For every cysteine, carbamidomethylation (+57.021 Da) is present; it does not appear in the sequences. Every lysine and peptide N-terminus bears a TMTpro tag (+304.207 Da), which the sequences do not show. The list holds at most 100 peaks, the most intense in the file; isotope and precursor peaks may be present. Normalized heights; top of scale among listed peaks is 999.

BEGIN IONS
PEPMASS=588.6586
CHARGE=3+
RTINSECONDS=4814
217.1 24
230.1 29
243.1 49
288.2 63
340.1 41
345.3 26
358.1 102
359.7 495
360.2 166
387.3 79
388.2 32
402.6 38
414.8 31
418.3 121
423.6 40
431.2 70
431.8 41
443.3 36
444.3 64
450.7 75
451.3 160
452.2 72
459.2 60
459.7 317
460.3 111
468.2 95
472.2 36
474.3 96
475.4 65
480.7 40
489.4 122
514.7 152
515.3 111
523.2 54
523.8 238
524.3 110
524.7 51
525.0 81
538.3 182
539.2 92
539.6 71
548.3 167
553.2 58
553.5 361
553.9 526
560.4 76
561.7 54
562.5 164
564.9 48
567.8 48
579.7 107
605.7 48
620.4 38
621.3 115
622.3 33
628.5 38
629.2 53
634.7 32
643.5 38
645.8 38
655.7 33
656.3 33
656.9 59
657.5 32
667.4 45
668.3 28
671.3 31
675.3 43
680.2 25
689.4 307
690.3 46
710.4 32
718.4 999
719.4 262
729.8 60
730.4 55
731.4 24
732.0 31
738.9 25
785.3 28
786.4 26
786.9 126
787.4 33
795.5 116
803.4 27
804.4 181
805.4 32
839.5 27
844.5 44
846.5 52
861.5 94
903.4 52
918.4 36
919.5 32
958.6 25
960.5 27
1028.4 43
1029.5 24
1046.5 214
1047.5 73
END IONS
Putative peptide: LDGVDGGQPFSVLR
Estimated confidence: 99%
PTMs: only the fixed ones
Chemical formula: C72[13C]7H127N19[15N]2O24
Calculated monoisotopic mass: 1762.9538 Da
Mass error: +0.1 ppm
Explained intensity: 46%
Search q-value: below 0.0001
Neutral mass: 1762.954 Da
Order not fixed by the main ion series: D2-V4
Peak annotations: 288.2 is y2 +LR | 387.3 is y3 +V | 474.3 is y4 +S | 621.3 is y5 +F | 718.4 is y6 +P | 359.7 is y6(2+) | 846.5 is y7 +Q | 903.4 is y8 +G | 960.5 is y9 +G | 480.7 is y9(2+) | 538.3 is y10(2+) +D | 418.3 is b1 +L | 804.4 is b5 | 861.5 is b6 +G | 918.4 is b7 +G | 459.7 is b7(2+) | 1046.5 is b8 +Q | 523.8 is b8(2+) | 795.5 is b13(2+) | 514.7 is b8-18(2+) | 689.4 is b4 or b11(2+) | 622.3 is y5+i | 719.4 is y6+i | 805.4 is b5+i | 1047.5 is b8+i

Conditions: Sampled organism(s): Streptomyces formicae. Recorded for this sample: material: whole-cell biomass; medium: SFM agar; time: 5 days growth. Proteins were cut into peptides with trypsin. The peptide ions were fragmented by CID; the mass spectrometer was Orbitrap Eclipse. Low-resolution MS/MS; allow 0.5 m/z on fragment masses.